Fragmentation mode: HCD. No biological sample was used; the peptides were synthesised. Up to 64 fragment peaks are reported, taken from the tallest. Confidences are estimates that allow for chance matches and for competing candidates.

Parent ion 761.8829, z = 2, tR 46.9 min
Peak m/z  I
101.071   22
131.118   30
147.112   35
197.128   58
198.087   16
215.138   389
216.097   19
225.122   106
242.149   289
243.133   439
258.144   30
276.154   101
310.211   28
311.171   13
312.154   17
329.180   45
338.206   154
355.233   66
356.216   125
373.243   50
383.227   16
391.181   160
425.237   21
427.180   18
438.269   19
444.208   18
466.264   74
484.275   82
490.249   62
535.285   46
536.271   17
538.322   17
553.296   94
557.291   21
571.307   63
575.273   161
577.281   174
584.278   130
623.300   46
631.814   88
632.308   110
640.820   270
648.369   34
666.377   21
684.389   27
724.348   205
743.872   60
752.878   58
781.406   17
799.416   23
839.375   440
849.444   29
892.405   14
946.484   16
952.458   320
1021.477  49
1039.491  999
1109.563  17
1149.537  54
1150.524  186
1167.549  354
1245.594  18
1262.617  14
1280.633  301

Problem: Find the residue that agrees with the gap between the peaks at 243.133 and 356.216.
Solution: Gap: 113.083 | Match: leucine or isoleucine (L/I) | Residue mass: 113.084

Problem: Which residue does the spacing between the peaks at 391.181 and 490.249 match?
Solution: They sit 99.068 apart, and that matches valine (V) (residue mass 99.068).

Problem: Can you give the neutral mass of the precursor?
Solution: Evaluating 2 × (m/z − 1.00728) gives 1521.751 Da.

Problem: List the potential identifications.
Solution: EILQSLDFSVDEK
ID confidence: 0.99

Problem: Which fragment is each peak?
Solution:
  147.112 y1
  276.154 y2
  391.181 y3
  490.249 y4
  577.281 y5
  724.348 y6
  839.375 y7
  952.458 y8
  1039.491 y9
  1167.549 y10
  584.278 y10(2+)
  1280.633 y11
  640.820 y11(2+)
  243.133 b2
  356.216 b3
  484.275 b4
  571.307 b5
  684.389 b6
  799.416 b7
  946.484 b8
  258.144 y2-H2O
  1021.477 y9-H2O
  1149.537 y10-H2O
  1150.524 y10-NH3
  575.273 y10-H2O(2+)
  1262.617 y11-H2O
  631.814 y11-H2O(2+)
  632.308 y11-NH3(2+)
  225.122 b2-H2O
  338.206 b3-H2O
  466.264 b4-H2O
  553.296 b5-H2O
  666.377 b6-H2O
  781.406 b7-H2O
  215.138 a2
  752.878 p-H2O(2+)
  198.087 internal-QS-H2O
  216.097 internal-QS
  242.149 internal-LQ
  311.171 internal-LQS-H2O
  329.180 internal-LQS
  355.233 internal-ILQ
  444.208 internal-QSLD
  101.071 immonium Q